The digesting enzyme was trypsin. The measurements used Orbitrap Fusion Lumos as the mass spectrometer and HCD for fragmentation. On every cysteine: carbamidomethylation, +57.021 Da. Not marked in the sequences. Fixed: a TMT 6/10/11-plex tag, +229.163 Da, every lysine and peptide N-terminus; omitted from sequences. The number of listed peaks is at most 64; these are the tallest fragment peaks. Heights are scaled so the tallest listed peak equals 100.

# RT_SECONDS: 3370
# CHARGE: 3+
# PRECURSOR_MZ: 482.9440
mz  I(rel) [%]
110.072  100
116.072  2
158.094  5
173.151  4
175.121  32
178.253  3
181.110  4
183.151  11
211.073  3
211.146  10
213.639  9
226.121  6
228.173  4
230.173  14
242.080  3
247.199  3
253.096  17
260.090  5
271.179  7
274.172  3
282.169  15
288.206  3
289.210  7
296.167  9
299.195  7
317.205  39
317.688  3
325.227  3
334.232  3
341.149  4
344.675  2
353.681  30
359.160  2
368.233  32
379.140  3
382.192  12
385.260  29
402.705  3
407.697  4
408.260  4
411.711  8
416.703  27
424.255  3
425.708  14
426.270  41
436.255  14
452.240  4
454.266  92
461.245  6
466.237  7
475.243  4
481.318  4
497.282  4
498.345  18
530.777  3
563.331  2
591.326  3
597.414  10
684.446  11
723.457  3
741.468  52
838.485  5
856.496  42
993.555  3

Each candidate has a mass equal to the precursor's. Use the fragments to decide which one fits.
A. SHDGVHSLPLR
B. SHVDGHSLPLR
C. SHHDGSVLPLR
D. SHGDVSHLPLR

C fits best. Counting the matched b and y ions gives 9 for A, 9 for B, 18 for C and 9 for D.

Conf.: 99%
Interpreted peaks:
  110.072 imm. H
  158.094 y1-NH3
  175.121 y1
  183.151 int(LP-CO)
  211.146 int(LP)
  230.173 intact tag
  242.080 int(DGS-H2O)
  253.096 int(HD)
  260.090 int(DGS)
  271.179 y2-NH3
  288.206 y2
  289.210 a1
  296.167 b3++
  317.205 b1
  344.675 b4-H2O++
  353.681 b4++
  359.160 int(DGSV)
  368.233 y3-NH3
  382.192 b5++
  385.260 y3
  416.703 b6-H2O++
  425.708 b6++
  426.270 a2
  436.255 b2-H2O
  454.266 b2
  466.237 b7-H2O++
  475.243 b7++
  481.318 y4-NH3
  497.282 y9++
  498.345 y4
  563.331 a3
  591.326 b3
  597.414 y5
  684.446 y6
  723.457 y7-H2O
  741.468 y7
  838.485 y8-H2O
  856.496 y8
  993.555 y9